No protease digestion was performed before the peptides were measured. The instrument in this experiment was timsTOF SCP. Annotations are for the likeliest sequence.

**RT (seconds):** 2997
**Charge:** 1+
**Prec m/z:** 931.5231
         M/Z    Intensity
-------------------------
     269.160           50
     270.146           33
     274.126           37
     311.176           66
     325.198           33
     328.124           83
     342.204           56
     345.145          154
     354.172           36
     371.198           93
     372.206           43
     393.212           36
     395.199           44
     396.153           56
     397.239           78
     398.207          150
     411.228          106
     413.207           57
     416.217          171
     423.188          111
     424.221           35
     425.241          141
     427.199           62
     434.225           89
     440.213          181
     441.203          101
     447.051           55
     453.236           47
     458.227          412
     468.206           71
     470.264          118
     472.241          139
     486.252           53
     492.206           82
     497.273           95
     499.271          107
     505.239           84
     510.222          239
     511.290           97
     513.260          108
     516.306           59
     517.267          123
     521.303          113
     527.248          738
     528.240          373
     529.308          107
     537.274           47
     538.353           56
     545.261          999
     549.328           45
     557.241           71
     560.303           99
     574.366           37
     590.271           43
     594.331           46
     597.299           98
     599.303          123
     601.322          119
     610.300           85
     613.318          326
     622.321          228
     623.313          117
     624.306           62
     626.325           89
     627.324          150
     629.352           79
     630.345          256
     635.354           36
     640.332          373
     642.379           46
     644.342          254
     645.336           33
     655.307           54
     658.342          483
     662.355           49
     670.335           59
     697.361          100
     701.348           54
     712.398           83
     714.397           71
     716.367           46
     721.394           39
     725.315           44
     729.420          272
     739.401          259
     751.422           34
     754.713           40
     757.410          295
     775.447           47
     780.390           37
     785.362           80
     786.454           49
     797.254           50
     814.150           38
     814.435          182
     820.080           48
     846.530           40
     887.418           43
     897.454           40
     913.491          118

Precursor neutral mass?
From (m/z − 1.00728) × 1 we get 930.516 Da.

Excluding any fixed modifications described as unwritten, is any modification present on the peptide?
No, there is none to report.

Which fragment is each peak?
516.306	y5
416.217	b4
545.261	b5 +E
658.342	b6 +L
757.410	b7 +V
814.435	b8 +G
398.207	b4-H2O
527.248	b5-H2O
528.240	b5-NH3
640.332	b6-H2O
739.401	b7-H2O
517.267	a5
630.345	a6
729.420	a7
913.491	p-H2O
342.204	ELV internal
345.145	SQE internal
371.198	QEL internal
458.227	LSQE internal
470.264	QELV internal
372.206	QEL internal M+1

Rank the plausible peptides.
SLSQELVGV 99%

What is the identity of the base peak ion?
The peak at m/z 545.261 comes from b5, that is, the first 5 residues (SLSQE), charge 1+.